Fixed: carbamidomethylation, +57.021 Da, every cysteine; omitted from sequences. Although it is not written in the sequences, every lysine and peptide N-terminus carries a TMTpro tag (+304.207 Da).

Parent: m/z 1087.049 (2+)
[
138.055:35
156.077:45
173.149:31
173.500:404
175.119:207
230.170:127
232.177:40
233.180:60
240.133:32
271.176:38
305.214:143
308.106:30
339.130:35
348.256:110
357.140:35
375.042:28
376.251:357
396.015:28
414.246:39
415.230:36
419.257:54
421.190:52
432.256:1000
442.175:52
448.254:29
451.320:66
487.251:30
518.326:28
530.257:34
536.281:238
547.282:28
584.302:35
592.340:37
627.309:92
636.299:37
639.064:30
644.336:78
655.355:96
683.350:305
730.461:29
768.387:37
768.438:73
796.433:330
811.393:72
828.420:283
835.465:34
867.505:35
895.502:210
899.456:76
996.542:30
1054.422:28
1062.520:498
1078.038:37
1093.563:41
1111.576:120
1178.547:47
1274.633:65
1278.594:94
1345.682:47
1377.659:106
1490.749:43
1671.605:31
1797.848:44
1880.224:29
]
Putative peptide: ACFLVTDYAPSPDGSIR
Estimated confidence: near certain
Molecular formula: C90[13C]7H150N22[15N]2O30S | Monoisotopic mass: 2172.0846 Da | Cleavages seen: 13 of 16 | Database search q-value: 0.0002 | From protein: Voltage-gated potassium channel KCNC3 (Kcnc3, Q01956) | Protein positions: 717-733 | Protein's organism: Rattus norvegicus | Measured neutral mass: 2172.083 Da
Assigned peaks: y1 at 175.119, y2-NH3 at 271.176, tag ion at 305.214, internal CF at 308.106, a1 at 348.256, internal SPDG at 357.140, b1 at 376.251, y4-H2O at 414.246, y4-NH3 at 415.230, internal CFL at 421.190, y4 at 432.256, y5-NH3 at 530.257, b2 at 536.281, y5 at 547.282, y6-NH3 at 627.309, y6 at 644.336, a3 at 655.355, b3 at 683.350, a4 at 768.438, b4 at 796.433, y8-NH3 at 811.393, y8 at 828.420, a5 at 867.505, b5 at 895.502, y9 at 899.456, b6 at 996.542, y10 at 1062.520, parent-H2O²⁺ at 1078.038, b7-H2O at 1093.563, b7 at 1111.576, b8 at 1274.633, y12 at 1278.594, b9 at 1345.682, y13 at 1377.659, y14 at 1490.749, y16 at 1797.848

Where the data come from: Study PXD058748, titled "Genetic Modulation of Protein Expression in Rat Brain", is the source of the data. Species sampled: Rattus norvegicus. Recorded for this sample: material: whole brain. Proteolysis: trypsin. For these measurements the instrument was Orbitrap Fusion and fragmentation was done by HCD.